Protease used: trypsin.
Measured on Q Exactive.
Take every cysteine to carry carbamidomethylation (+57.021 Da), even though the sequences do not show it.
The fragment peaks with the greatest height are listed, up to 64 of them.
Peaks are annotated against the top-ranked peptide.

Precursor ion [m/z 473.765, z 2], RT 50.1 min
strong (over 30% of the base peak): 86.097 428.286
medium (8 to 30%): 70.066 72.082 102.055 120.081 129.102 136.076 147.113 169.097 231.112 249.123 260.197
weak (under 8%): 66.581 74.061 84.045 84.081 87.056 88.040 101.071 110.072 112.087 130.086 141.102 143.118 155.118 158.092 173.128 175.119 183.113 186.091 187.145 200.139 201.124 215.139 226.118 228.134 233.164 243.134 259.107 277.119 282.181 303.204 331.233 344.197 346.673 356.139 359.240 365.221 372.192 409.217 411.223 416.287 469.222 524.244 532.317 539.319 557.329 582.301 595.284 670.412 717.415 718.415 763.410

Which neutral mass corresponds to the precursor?
With 1.00728 as the proton mass, (m/z − 1.00728) × 2 = 945.515 Da.

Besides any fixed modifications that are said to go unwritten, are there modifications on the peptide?
No.

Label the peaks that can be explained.
  86.097 imm L/I
  428.286 y4
  70.066 imm P
  120.081 imm F
  249.123 a2
  169.097 internal-PA
  129.102 y1-H2O
  147.113 y1
  260.197 y2
  102.055 a1
  243.134 internal-LE
  84.081 imm K-NH3
  282.181 internal-PAL
  670.412 y6
  539.319 y5-H2O
  215.139 internal-LE-CO
  557.329 y5
  84.045 imm E-H2O
  331.233 y3
  130.086 y1-NH3
  259.107 b2-H2O
  141.102 internal-PA-CO
  372.192 b3-H2O
  277.119 b2
  411.223 internal-LEPA

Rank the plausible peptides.
EFLEPALK
Confidence: firm, 99%
Likely also present: GGLSVDIGVK [z=2] - b3 228.134, y3 303.204, y4 416.287, y7 717.415